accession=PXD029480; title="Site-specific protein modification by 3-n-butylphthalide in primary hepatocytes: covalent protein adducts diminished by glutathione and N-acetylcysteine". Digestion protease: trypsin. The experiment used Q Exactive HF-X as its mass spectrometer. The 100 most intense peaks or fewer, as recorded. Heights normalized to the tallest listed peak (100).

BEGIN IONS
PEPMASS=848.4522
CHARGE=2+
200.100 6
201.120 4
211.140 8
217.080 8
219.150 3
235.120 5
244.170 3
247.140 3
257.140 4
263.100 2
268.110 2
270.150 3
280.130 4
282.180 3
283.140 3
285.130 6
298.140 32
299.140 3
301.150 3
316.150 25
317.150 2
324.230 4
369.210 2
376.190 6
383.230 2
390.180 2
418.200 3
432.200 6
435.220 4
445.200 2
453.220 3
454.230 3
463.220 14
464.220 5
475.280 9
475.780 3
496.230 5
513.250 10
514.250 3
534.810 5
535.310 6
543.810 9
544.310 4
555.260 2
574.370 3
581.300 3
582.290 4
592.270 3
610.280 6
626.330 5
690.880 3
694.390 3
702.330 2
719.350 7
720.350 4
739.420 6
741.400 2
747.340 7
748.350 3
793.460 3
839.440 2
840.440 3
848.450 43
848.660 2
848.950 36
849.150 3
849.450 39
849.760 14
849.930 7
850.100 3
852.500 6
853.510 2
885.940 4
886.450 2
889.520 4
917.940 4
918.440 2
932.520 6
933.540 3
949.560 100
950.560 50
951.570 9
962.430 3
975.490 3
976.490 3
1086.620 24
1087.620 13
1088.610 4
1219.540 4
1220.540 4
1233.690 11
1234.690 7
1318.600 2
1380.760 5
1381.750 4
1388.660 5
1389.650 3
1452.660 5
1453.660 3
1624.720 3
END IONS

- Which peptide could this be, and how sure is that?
  DTVFFHPLLIHGSGR
Posterior probability: 99%

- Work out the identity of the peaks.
  949.560 -> y9 | 950.560 -> y9 isotope | 848.450 -> parent²⁺ | 849.450 -> parent²⁺ 2nd isotope | 848.950 -> parent²⁺ isotope | 298.140 -> b3-H2O | 316.150 -> b3 | 1086.620 -> y10 | 463.220 -> b4 | 1087.620 -> y10 isotope | 1233.690 -> y11 | 513.250 -> y5 | 951.570 -> y9 2nd isotope | 543.810 -> y10²⁺ | 475.280 -> y9²⁺ | 217.080 -> b2 | 747.340 -> b6 | 719.350 -> a6 | 1234.690 -> y11 isotope | 376.190 -> y4 | 535.310 -> y10-H2O²⁺ isotope | 739.420 -> y7 | 852.500 -> y8 | 610.280 -> b5 | 432.200 -> int(FFH) | 932.520 -> y9-NH3 | 534.810 -> y10-H2O²⁺ | 626.330 -> y6 | 235.120 -> int(HP) | 464.220 -> b4 isotope | 1380.760 -> y12 | 496.230 -> y5-NH3 | 435.220 -> a4 | 582.290 -> a5 | 544.310 -> y10²⁺ isotope | 720.350 -> a6 isotope | 574.370 -> int(PLLIH) | 592.270 -> b5-H2O | 748.350 -> b6 isotope | 514.250 -> y5 isotope | 299.140 -> b3-H2O isotope | 690.880 -> y12²⁺ | 475.780 -> y9²⁺ isotope | 317.150 -> b3 isotope | 853.510 -> y8 isotope | 445.200 -> b4-H2O | 839.440 -> parent-H2O²⁺